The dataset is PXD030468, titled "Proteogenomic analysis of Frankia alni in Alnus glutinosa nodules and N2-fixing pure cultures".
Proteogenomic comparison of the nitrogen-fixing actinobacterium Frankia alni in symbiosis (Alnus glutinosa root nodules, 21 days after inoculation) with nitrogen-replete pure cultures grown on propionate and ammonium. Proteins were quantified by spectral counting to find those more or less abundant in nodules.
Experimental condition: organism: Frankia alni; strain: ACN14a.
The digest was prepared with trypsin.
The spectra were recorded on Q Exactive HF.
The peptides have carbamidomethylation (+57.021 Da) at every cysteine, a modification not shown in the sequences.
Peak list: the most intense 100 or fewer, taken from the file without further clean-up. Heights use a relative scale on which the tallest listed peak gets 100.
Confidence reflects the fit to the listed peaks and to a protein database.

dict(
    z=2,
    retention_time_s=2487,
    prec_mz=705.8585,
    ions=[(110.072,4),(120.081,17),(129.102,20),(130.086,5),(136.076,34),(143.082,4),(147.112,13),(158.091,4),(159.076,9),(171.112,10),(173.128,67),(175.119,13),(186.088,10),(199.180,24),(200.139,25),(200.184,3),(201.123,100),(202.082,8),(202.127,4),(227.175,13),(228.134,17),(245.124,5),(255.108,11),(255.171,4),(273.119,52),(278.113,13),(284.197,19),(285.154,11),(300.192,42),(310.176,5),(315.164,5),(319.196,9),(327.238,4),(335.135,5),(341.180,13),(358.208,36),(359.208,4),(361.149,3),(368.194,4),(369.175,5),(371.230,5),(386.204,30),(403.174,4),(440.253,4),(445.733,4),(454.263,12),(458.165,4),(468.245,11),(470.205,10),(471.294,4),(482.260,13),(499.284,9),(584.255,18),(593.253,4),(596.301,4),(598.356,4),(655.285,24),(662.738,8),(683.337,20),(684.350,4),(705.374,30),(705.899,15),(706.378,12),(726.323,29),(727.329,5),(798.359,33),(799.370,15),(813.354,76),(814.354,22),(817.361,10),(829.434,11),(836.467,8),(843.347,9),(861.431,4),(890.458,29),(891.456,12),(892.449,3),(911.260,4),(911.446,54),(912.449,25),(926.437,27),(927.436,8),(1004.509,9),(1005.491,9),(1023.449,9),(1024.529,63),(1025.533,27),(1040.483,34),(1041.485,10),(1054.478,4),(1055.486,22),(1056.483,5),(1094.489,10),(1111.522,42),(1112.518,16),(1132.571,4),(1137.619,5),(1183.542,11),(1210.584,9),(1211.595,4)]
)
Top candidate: SLVANLSAANCYK (firm, 99%)
PTMs: only the fixed ones; Formula: C60H99N17O20S; Error: +3.6 ppm; Matched intensity: 48%; Cleavages seen: 11 of 12; Precursor neutral mass: 1409.702 Da; Order not fixed by the main ion series: S1-L2
Fragment annotation:
129.102,y1-H2O
130.086,y1-NH3
136.076,Y immonium
143.082,AA internal
147.112,y1
158.091,AN-CO internal
171.112,VA internal
173.128,a2
186.088,AN internal
200.139,NL-CO internal
201.123,b2
202.127,b2 13C
228.134,NL internal
284.197,LVA internal
285.154,VAN internal
300.192,b3
310.176,y2
315.164,NLS internal
371.230,b4
468.245,b5-NH3
470.205,y3
584.255,y4
598.356,b6
655.285,y5
726.323,y6
727.329,y6 13C
813.354,y7
814.354,y7 13C
926.437,y8
927.436,y8 13C
1023.449,y9-NH3
1040.483,y9
1041.485,y9 13C
1094.489,y10-NH3
1111.522,y10
1112.518,y10 13C
1210.584,y11
1211.595,y11 13C
Probably mixed in: ASNILINSDYTAK/2 at m/z 705.37, with b2 159.076, b3 273.119, y3 319.196, b4 386.204, y4 482.260, b5 499.284, y7 798.359, y8 911.446, y9 1024.529, y10 1137.619